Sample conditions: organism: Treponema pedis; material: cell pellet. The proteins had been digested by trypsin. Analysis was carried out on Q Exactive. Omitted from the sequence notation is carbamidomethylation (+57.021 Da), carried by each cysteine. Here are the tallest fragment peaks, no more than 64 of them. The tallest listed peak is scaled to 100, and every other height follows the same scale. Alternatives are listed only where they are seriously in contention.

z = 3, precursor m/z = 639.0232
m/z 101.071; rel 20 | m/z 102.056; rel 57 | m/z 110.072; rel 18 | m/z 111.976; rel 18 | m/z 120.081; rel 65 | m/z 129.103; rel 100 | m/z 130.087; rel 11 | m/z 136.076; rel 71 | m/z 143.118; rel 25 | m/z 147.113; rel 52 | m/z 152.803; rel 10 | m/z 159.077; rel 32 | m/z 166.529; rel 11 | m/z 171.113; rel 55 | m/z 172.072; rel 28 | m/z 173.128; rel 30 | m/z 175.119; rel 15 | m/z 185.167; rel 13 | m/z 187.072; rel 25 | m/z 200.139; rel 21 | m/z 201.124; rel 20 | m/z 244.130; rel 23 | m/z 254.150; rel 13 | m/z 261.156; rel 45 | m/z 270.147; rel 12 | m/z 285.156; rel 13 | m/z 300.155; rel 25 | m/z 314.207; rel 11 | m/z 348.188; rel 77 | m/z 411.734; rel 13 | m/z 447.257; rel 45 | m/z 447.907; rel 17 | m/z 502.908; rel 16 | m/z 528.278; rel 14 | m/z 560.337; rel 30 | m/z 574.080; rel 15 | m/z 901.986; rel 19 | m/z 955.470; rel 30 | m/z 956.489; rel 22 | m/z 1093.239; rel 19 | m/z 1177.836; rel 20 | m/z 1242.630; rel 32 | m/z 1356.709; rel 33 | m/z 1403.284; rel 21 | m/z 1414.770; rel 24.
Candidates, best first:
1. LGEQIREEISSLIVSNK	very high, 99%
Calculated mass: 1914.0422 Da | Intensity explained: 48% | Bond coverage: 8 of 16 | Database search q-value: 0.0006 | Protein match: Ribosome-binding factor A (rbfA, S5ZQJ4) | Protein positions: 9-25 | Observed mass: 1914.048 Da | Order not shown by the fragments: L1-G2, Q4-S11
Fragment annotation: [(101.071, "imm. Q"), (102.056, "imm. E"), (129.103, "y1-H2O"), (130.087, "y1-NH3"), (143.118, "a2"), (147.113, "y1"), (171.113, "b2"), (244.130, "y2-NH3"), (261.156, "y2"), (300.155, "b3"), (314.207, "int(SLI)"), (348.188, "y3"), (447.257, "y4"), (528.278, "int(IREE)"), (560.337, "y5"), (1242.630, "b11")]